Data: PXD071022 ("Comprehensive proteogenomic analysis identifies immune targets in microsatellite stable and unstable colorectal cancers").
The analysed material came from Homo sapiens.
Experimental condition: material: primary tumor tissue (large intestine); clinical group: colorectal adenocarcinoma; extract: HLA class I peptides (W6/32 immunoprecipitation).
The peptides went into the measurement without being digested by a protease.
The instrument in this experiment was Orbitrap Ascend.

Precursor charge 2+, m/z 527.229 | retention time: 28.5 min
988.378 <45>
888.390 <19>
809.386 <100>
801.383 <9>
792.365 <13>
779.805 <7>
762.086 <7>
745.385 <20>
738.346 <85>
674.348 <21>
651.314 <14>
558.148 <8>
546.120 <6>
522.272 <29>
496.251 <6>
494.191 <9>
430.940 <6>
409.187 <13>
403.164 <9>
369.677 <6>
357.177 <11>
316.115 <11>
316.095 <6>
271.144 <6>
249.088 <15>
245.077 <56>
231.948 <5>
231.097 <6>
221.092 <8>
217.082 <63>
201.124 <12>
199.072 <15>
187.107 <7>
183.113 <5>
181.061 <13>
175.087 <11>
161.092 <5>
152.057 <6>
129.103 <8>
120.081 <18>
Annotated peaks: 409.187 -> y3 | 522.272 -> y4 | 651.314 -> y5 | 738.346 -> y6 | 369.677 -> y6^2 | 809.386 -> y7 | 245.077 -> b2 | 316.115 -> b3 | 674.348 -> y6-CH4SO | 745.385 -> y7-CH4SO | 217.082 -> a2
Ranked matches:
- DEASELRSM(ox) (prob. 99%)
Mods: oxidation on M9
Formula: C40H68N12O19S
Theoretical neutral mass: 1052.4444 Da
Share of listed intensity explained: 58%
Protein match: Actin-related protein 2 (ACTR2, P61160)
Location: 59-67
Organism: Homo sapiens
Neutral mass: 1052.443 Da
Order not shown by the fragments: D1-E2, R7-M9